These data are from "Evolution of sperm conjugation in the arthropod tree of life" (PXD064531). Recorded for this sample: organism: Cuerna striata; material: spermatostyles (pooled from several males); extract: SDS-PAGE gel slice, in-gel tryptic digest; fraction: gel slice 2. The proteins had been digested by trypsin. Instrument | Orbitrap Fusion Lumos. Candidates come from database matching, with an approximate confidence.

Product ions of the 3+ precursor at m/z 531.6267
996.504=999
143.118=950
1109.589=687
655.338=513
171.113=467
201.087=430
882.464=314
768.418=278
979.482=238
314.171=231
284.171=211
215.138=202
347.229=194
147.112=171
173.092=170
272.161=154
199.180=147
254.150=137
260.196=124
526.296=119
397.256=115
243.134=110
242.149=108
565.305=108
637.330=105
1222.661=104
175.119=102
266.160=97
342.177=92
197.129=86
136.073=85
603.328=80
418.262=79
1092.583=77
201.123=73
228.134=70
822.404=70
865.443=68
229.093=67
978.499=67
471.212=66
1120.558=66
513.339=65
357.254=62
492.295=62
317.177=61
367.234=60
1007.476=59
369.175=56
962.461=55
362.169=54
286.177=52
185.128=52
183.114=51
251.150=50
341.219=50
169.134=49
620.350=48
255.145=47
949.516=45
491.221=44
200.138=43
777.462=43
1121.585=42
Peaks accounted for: y1 = 147.112 | y2 = 284.171 | y3 = 397.256 | y4 = 526.296 | y5 = 655.338 | y6 = 768.418 | y7 = 882.464 | y8 = 996.504 | y9 = 1109.589 | y10 = 1222.661 | b2 = 171.113 | b3 = 242.149 | y2-18 = 266.160 | y5-18 = 637.330 | y7-17 = 865.443 | y8-18 = 978.499 | y8-17 = 979.482 | y10-17^2 = 603.328 | a2 = 143.118 | internal-AE-28 = 173.092 | internal-LA = 185.128 | internal-IN-28 = 200.138 | internal-AE = 201.087 | internal-EI-28 = 215.138 | internal-IN = 228.134 | internal-NN = 229.093 | internal-EI = 243.134 | internal-LH = 251.150 | internal-LAE = 314.171 | internal-IIN = 341.219 | internal-INN = 342.177
First choice: GLAEIINNIEELHK
How sure: confident, 99%
PTMs: none
Molecular formula: C70H117N19O23
Calculated monoisotopic mass: 1591.8570 Da
Precursor error: +0.8 ppm
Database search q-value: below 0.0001
Source protein: Coiled-coil domain-containing protein 40 (g.30339, A0A1B6F188)
Measured neutral mass: 1591.858 Da